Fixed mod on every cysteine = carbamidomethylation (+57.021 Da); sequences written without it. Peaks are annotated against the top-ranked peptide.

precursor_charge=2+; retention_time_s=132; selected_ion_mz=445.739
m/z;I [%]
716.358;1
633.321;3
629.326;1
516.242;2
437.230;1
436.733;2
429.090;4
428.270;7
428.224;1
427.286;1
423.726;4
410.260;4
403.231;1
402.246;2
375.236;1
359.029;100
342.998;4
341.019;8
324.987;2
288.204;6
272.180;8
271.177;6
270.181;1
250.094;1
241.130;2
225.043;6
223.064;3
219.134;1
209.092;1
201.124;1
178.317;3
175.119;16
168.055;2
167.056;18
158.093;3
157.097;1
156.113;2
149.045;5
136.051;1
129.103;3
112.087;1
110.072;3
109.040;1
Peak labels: [(175.119, "y_1 +R"), (375.236, "y_3 +LS"), (633.321, "y_5 +EE"), (516.242, "b_4"), (629.326, "b_5 +L"), (716.358, "b_6 +S"), (158.093, "y_1-NH3"), (241.130, "b_2-NH3"), (436.733, "precursor-H2O++"), (437.230, "precursor-NH3++"), (112.087, "imm R-NH3")]
Candidate peptides: {"TREELSR": "45%"}
Neutral mass: 889.463 Da

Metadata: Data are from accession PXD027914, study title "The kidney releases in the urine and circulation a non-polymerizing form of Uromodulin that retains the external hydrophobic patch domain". Material from Homo sapiens was analysed. Proteins were cut into peptides with trypsin. Precursors were fragmented using HCD.